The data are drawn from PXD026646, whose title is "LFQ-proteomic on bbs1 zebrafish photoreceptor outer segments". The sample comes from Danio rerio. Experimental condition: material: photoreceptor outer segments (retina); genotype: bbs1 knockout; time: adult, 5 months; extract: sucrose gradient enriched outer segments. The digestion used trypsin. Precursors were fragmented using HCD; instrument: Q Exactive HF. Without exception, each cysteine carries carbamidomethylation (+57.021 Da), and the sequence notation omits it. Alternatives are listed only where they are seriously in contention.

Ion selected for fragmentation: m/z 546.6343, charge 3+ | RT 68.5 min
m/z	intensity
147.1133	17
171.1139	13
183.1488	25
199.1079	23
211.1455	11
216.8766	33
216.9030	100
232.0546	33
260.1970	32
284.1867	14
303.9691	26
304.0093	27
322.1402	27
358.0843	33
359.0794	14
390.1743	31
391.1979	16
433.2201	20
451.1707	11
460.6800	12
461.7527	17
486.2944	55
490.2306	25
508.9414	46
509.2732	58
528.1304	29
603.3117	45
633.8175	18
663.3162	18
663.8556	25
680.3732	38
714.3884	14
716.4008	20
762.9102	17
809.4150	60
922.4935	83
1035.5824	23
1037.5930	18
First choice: LPTGYAIIEGHPELK [very high, 99%]
Calculated monoisotopic mass: 1636.8825 Da | Mass error: -0.8 ppm | Share of listed intensity explained: 60% | Cleavages seen: 10 of 14 | Organism: Danio rerio | Order not fixed by the main ion series: G4-A6, G10-H11, P12-E13
Peaks accounted for: [(147.1133, "y1"), (171.1139, "internal-PT-CO"), (183.1488, "a2"), (199.1079, "internal-PT"), (211.1455, "b2"), (260.1970, "y2"), (322.1402, "internal-TGY"), (461.7527, "y8++"), (486.2944, "y4"), (490.2306, "internal-PTGYA"), (508.9414, "y14+++"), (509.2732, "y14+++ iso1"), (603.3117, "b6"), (663.8556, "y12++"), (680.3732, "y6"), (714.3884, "y13++"), (716.4008, "b7"), (762.9102, "y14++"), (809.4150, "y7"), (922.4935, "y8"), (1035.5824, "y9")]